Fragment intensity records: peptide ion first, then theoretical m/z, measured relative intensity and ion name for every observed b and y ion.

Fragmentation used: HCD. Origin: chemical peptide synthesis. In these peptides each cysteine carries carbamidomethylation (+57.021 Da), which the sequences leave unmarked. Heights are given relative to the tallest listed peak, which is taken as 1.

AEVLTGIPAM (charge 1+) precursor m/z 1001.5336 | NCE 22
    (300.155, 0.020) <b3>
    (318.148, 0.150) <y3>
    (413.239, 0.030) <b4>
    (431.232, 0.020) <y4>
    (488.254, 0.010) <y5>
    (514.287, 0.050) <b5>
    (571.309, 0.370) <b6>
    (589.301, 0.030) <y6>
    (684.393, 1.000) <b7>
    (702.385, 0.020) <y7>
    (781.445, 0.010) <b8>
    (852.483, 0.030) <b9>

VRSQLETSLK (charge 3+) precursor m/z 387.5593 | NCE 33
    (147.113, 0.690) <y1>
    (236.137, 0.030) <b4++>
    (256.177, 0.150) <b2>
    (260.197, 0.370) <y2>
    (343.209, 0.200) <b3>
    (347.229, 0.240) <y3>
    (448.277, 0.370) <y4>
    (453.251, 0.040) <y8++>
    (471.267, 1.000) <b4>
    (531.301, 0.030) <y9++>
    (577.319, 0.210) <y5>
    (584.352, 0.170) <b5>
    (690.403, 0.050) <y6>
    (713.394, 0.030) <b6>

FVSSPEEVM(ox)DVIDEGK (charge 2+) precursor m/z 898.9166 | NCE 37
    (147.113, 0.160) <y1>
    (204.134, 0.580) <y2>
    (247.144, 1.000) <b2>
    (333.177, 0.450) <y3>
    (334.176, 0.230) <b3>
    (421.208, 0.030) <b4>
    (448.204, 0.780) <y4>
    (561.288, 0.590) <y5>
    (660.356, 0.380) <y6>
    (688.816, 0.240) <y12++>
    (732.332, 0.030) <y13++>
    (775.383, 0.320) <y7>
    (875.415, 0.020) <b8>
    (922.419, 0.250) <y8>
    (1021.487, 0.130) <y9>
    (1150.530, 0.150) <y10>
    (1279.572, 0.080) <y11>
    (1376.625, 0.120) <y12>
    (1550.689, 0.040) <y14>

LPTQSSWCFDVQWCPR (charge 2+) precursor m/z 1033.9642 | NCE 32
    (211.144, 0.230) <b2>
    (272.172, 0.340) <y2>
    (312.192, 0.160) <b3>
    (432.202, 0.410) <y3>
    (440.250, 0.140) <b4>
    (527.282, 0.130) <b5>
    (618.282, 0.340) <y4>
    (634.271, 0.040) <y9++>
    (746.340, 0.620) <y5>
    (845.409, 0.660) <y6>
    (960.436, 0.430) <y7>
    (977.422, 0.230) <y15++>
    (1107.493, 0.580) <b9>
    (1222.520, 0.050) <b10>
    (1267.535, 1.000) <y9>
    (1453.614, 0.630) <y10>
    (1540.646, 0.580) <y11>
    (1627.678, 0.650) <y12>
    (1856.784, 0.210) <y14>

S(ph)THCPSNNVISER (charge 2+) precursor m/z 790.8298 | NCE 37
    (175.119, 0.120) <y1>
    (304.162, 0.030) <y2>
    (391.194, 0.060) <y3>
    (406.112, 0.040) <b3>
    (504.278, 0.050) <y4>
    (508.262, 0.010) <y9++>
    (566.143, 0.020) <b4>
    (588.277, 0.020) <y10++>
    (603.346, 0.030) <y5>
    (656.807, 0.030) <y11++>
    (717.389, 0.030) <y6>
    (831.432, 0.030) <y7>
    (918.464, 0.070) <y8>
    (1015.517, 1.000) <y9>
    (1175.547, 0.550) <y10>

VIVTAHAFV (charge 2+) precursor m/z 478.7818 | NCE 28
    (118.086, 0.050) <y1>
    (213.160, 0.600) <b2>
    (265.155, 0.020) <y2>
    (312.228, 0.030) <b3>
    (346.708, 0.020) <b7++>
    (372.706, 0.030) <y7++>
    (420.242, 0.010) <b8++>
    (429.248, 0.010) <y8++>
    (473.251, 0.150) <y4>
    (484.313, 0.010) <b5>
    (544.288, 0.100) <y5>
    (645.336, 0.280) <y6>
    (692.409, 0.040) <b7>
    (744.404, 1.000) <y7>
    (839.477, 0.040) <b8>
    (857.488, 0.110) <y8>

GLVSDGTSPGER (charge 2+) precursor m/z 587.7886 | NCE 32
    (171.113, 0.370) <b2>
    (175.119, 0.050) <y1>
    (270.181, 0.150) <b3>
    (357.213, 0.050) <b4>
    (361.183, 0.010) <y3>
    (458.236, 0.230) <y4>
    (502.736, 0.020) <y10++>
    (545.268, 0.190) <y5>
    (646.315, 0.100) <y6>
    (703.337, 0.490) <y7>
    (818.364, 0.350) <y8>
    (905.396, 1.000) <y9>
    (1004.464, 0.140) <y10>

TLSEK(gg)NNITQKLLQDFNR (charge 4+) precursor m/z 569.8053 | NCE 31
    (175.119, 0.030) <y1>
    (215.139, 0.340) <b2>
    (276.132, 0.020) <y4++>
    (289.162, 0.030) <y2>
    (302.171, 0.030) <b3>
    (340.162, 0.020) <y5++>
    (396.704, 0.010) <y6++>
    (421.567, 0.010) <y10+++>
    (431.214, 0.010) <b4>
    (436.230, 0.140) <y3>
    (451.222, 0.020) <b7++>
    (507.764, 0.010) <b8++>
    (517.293, 0.200) <y8++>
    (551.257, 0.210) <y4>
    (581.322, 0.080) <y9++>
    (614.330, 0.020) <b15+++>
    (616.003, 0.120) <y14+++>
    (631.846, 1.000) <y10++>
    (659.017, 0.020) <y15+++>
    (663.353, 0.020) <b16+++>
    (673.352, 0.030) <b5>
    (679.316, 0.360) <y5>
    (688.027, 0.360) <y16+++>
    (725.722, 0.020) <y17+++>
    (745.410, 0.120) <y12++>
    (787.394, 0.040) <b6>
    (792.400, 0.380) <y6>
    (802.431, 0.210) <y13++>
    (901.437, 0.110) <b7>
    (905.484, 0.260) <y7>
    (923.500, 0.100) <y14++>
    (988.021, 0.010) <y15++>
    (1033.579, 0.120) <y8>
    (1161.637, 0.020) <y9>
    (1262.685, 0.020) <y10>

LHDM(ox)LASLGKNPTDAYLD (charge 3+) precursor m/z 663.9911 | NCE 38
    (134.045, 0.350) <y1>
    (247.129, 0.850) <y2>
    (251.150, 1.000) <b2>
    (349.171, 0.050) <b6++>
    (366.177, 0.420) <b3>
    (392.687, 0.030) <b7++>
    (513.213, 0.430) <b4>
    (541.787, 0.050) <b10++>
    (598.808, 0.200) <b11++>
    (626.297, 0.430) <b5>
    (647.335, 0.040) <b12++>
    (697.334, 0.420) <b6>
    (697.858, 0.050) <b13++>
    (755.372, 0.160) <b14++>
    (784.366, 0.280) <b7>
    (790.891, 0.150) <b15++>
    (897.450, 0.200) <b8>
    (954.471, 0.130) <b9>
    (1082.566, 0.060) <b10>
    (1196.609, 0.090) <b11>

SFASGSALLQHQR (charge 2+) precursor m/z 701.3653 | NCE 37
    (175.119, 0.420) <y1>
    (235.108, 1.000) <b2>
    (303.178, 0.230) <y2>
    (306.145, 0.190) <b3>
    (440.236, 0.340) <y3>
    (568.295, 0.500) <y4>
    (681.379, 0.410) <y5>
    (794.463, 0.370) <y6>
    (865.500, 0.430) <y7>
    (952.532, 0.300) <y8>
    (1009.554, 0.600) <y9>
    (1096.586, 0.840) <y10>
    (1167.623, 0.470) <y11>